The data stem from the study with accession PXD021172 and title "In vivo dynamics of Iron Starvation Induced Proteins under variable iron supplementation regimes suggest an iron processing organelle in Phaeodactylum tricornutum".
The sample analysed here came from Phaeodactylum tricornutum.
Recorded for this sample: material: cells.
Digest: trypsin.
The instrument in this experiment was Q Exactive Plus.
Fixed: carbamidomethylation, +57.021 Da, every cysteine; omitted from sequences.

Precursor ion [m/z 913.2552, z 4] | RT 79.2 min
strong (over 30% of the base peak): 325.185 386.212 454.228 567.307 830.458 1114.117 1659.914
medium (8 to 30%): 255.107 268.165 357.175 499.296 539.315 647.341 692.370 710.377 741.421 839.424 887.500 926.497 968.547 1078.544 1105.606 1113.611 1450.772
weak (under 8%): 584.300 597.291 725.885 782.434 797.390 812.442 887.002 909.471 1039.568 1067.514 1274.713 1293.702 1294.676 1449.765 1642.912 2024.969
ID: ILSGSGSPLNIGNTLPLNEIPLGSSIHNIELIPNR
Posterior probability: 90%
Molecular formula: C161H269N45O51
Calculated mass: 3648.9839 Da
Cleavages seen: 12 of 34
Protein match: Large ribosomal subunit protein uL2c (rpl2, A0T0I1)
Taxon: Phaeodactylum tricornutum
Precursor neutral mass: 3648.992 Da
Order taken from the database: I1-L9, G12-L15, P16-E19, P21-L22, G23-I26, N28-I29, E30-L31, P33-R35
Annotation:
* 386.212 = y3
* 499.296 = y4
* 741.421 = y6
* 968.547 = y8
* 1105.606 = y9
* 1449.765 = y13
* 1659.914 = y15
* 830.458 = y15^2
* 887.002 = y16^2
* 1113.611 = y20^2
* 812.442 = b9
* 926.497 = b10
* 1039.568 = b11
* 584.300 = b7-18
* 909.471 = b10-17
* 268.165 = internal PLG
* 325.185 = internal PLN
* 357.175 = internal LNE
* 454.228 = internal PLNE
* 567.307 = internal PLNEI
* 887.500 = y16^2 isotope
* 1114.117 = y20^2 isotope